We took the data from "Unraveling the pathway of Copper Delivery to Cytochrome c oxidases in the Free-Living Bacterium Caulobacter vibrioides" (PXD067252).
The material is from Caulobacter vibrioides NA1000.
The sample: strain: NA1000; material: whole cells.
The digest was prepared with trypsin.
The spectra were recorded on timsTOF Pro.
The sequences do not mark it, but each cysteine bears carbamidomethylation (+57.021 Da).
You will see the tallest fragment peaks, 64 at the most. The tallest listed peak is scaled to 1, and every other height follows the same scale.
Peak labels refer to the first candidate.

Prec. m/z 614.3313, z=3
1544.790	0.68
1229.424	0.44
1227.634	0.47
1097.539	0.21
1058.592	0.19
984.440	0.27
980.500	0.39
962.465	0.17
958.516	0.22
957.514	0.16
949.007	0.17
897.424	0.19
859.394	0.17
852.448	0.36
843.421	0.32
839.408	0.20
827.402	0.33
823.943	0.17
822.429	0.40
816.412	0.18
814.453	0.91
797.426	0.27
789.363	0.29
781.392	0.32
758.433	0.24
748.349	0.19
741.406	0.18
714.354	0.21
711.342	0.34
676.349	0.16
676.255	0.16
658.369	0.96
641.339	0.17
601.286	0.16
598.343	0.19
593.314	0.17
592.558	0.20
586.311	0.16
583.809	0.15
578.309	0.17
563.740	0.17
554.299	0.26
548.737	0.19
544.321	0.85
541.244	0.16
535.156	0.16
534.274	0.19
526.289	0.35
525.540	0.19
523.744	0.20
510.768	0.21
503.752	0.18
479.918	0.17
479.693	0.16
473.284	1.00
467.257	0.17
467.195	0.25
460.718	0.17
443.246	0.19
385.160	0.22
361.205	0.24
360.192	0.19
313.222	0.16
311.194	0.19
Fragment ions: 360.192 (y3) | 443.246 (y9 2+) | 473.284 (y4) | 534.274 (b9-NH3 2+) | 544.321 (y5) | 583.809 (b10-NH3 2+) | 641.339 (y6-NH3) | 658.369 (y6) | 676.349 (b12-NH3 2+) | 741.406 (b13 2+) | 797.426 (y8-NH3) | 814.453 (y8) | 843.421 (b6)
Peptide call: LKNWWDLAGVNALANR - 90%
Modified residues: none
Calculated monoisotopic mass: 1839.9744 Da
Precursor mass error: -1.3 ppm
Explained intensity: 32%
Bonds covered: 7 of 15
Protein match: Creatinine amidohydrolase family protein (CCNA_03693, A0A0H3CFN8)
Position in protein: 143-158
Organism: Caulobacter vibrioides